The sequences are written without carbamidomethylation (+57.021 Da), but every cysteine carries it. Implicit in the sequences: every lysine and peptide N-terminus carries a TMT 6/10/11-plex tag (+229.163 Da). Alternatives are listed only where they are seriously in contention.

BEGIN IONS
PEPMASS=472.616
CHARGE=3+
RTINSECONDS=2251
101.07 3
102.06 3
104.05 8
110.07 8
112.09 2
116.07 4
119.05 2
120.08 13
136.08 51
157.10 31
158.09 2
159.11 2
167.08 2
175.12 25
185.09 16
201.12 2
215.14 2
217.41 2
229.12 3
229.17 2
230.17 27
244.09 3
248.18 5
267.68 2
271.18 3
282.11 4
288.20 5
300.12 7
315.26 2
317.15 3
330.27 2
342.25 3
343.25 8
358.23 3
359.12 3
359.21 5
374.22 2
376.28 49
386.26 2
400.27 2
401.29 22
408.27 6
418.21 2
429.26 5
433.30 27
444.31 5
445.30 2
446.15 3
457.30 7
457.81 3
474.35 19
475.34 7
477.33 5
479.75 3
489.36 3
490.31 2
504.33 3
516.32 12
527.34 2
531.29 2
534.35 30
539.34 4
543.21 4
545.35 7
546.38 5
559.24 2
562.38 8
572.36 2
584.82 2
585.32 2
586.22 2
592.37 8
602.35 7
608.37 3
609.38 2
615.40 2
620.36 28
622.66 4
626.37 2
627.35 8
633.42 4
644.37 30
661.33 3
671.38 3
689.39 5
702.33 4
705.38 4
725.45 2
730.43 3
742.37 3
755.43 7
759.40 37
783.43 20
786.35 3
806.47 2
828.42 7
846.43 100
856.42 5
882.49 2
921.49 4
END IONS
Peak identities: [(376.28, "y1"), (433.30, "y2"), (534.35, "y3"), (267.68, "y3 2+"), (633.42, "y4"), (343.25, "b1"), (400.27, "b2"), (457.30, "b3"), (620.36, "b4"), (783.43, "b5"), (882.49, "b6"), (615.40, "y4-H2O"), (602.35, "b4-H2O"), (315.26, "a1"), (592.37, "a4"), (755.43, "a5"), (136.08, "immonium Y"), (230.17, "cleaved tag")]
Best hit: LGGYYVTGK
Conf.: 99%
PTMs: only the fixed ones
Molecular formula: C61[13C]8H108N12[15N]2O17
Calculated monoisotopic mass: 1414.8226 Da
Bonds covered: 8 of 8
From protein: Cytochrome c oxidase assembly factor 7 (Coa7, A6JYU7)
Protein positions: 74-82
Neutral mass: 1414.826 Da
Stretches of unproven order: none

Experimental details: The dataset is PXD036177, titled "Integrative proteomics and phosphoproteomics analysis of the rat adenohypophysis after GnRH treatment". Source organism: Rattus norvegicus. Enzymatic digestion was performed using trypsin. Fragmentation by HCD; spectra measured on Q Exactive HF.